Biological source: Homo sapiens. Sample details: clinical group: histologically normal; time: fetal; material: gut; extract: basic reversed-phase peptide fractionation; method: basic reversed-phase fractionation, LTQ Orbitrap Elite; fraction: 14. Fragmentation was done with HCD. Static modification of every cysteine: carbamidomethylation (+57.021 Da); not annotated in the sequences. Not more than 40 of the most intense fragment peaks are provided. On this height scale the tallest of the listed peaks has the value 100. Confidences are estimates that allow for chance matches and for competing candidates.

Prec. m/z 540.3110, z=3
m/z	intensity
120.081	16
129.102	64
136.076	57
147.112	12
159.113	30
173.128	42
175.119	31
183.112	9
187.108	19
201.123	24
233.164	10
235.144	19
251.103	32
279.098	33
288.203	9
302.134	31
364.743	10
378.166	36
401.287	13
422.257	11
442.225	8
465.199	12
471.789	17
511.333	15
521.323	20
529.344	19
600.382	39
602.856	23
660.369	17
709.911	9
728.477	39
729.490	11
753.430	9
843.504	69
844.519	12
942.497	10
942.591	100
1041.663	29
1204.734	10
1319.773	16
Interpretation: LSVDYVVDKAQLLR
Posterior probability: 99%
Chemical formula: C73H123N19O22 | Calculated mass: 1617.9090 Da | Error: +1.3 ppm | Share of listed intensity explained: 66% | Protein match: Sulfotransferase 2A1 (SULT2A1, Q06520) | Order taken from the database: L1-S2
Fragment assignments:
120.081	16	n/a
129.102	64	n/a
136.076	57	imm. Y
147.112	12	n/a
159.113	30	internal SV-CO
173.128	42	a2
175.119	31	y1
183.112	9	b2-H2O
187.108	19	internal SV
201.123	24	b2
233.164	10	n/a
235.144	19	n/a
251.103	32	internal DY-CO
279.098	33	internal DY
288.203	9	y2
302.134	31	internal SVD
364.743	10	y6(2+)
378.166	36	internal VDY
401.287	13	y3
422.257	11	y7(2+)
442.225	8	n/a
465.199	12	internal SVDY
471.789	17	y8(2+)
511.333	15	y4-H2O
521.323	20	y9(2+)
529.344	19	y4
600.382	39	y5
602.856	23	y10(2+)
660.369	17	y11(2+)
709.911	9	n/a
728.477	39	y6
729.490	11	n/a
753.430	9	n/a
843.504	69	y7
844.519	12	n/a
942.497	10	n/a
942.591	100	n/a
1041.663	29	n/a
1204.734	10	n/a
1319.773	16	n/a